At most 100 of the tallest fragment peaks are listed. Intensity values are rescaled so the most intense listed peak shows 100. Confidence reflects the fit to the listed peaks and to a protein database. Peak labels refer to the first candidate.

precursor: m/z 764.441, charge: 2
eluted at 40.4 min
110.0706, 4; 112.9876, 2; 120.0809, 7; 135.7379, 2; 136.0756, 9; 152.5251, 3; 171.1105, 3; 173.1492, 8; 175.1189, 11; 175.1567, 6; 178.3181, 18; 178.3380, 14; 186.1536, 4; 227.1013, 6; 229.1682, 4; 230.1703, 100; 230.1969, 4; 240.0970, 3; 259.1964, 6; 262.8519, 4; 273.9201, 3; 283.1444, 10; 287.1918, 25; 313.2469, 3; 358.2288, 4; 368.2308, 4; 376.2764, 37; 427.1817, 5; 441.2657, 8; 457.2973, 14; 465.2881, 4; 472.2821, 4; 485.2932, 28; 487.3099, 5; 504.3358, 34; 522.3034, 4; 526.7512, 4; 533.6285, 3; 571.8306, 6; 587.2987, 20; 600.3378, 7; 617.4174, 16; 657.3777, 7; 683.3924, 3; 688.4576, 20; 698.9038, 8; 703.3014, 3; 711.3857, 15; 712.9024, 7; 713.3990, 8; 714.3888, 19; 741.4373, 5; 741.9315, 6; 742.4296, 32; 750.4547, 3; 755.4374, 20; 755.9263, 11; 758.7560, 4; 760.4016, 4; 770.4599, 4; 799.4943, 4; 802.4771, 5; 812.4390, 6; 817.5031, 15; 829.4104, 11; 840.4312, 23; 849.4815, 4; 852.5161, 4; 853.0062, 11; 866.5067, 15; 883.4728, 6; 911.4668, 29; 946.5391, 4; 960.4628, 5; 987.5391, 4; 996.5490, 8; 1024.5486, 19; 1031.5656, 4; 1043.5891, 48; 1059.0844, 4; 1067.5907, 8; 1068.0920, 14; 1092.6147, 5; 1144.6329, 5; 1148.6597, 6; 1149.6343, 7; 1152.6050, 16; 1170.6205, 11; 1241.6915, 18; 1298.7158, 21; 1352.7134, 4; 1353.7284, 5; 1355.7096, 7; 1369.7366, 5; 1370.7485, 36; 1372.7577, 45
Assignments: 376.2764 y1, 504.3358 y2, 617.4174 y3, 688.4576 y4, 817.5031 y5, 946.5391 y6, 1043.5891 y7, 522.3034 y7^2+, 1144.6329 y8, 1241.6915 y9, 287.1918 b1, 485.2932 b3, 711.3857 b5, 840.4312 b6, 911.4668 b7, 1024.5486 b8, 1152.6050 b9, 487.3099 y2-NH3, 799.4943 y5-H2O, 259.1964 a1, 457.2973 a3, 683.3924 a5, 812.4390 a6, 883.4728 a7, 996.5490 a8, 755.4374 parent-H2O^2+, 755.9263 parent-NH3^2+, 427.1817 internal PEEA, 230.1703 cleaved tag
Call: (tmt)-GPTPEEAIQK(tmt)
P(correct): 99%
Also possible: none close
Mods: a TMT 6/10/11-plex tag on the N-terminus and a TMT 6/10/11-plex tag on K10 | Molecular formula: C62[13C]8H116N14[15N]2O21 | Matched intensity: 50% | Bonds covered: 9 of 9 | From protein: Charged multivesicular body protein 4a (CHMP4A, Q9BY43) | Precursor neutral mass: 1526.867 Da

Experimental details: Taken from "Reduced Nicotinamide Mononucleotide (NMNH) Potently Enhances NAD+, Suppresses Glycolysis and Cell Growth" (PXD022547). Derived from Homo sapiens. Sample details: material: cultured cells. Digested with trypsin. Recorded with HCD fragmentation (instrument: Orbitrap Fusion Lumos).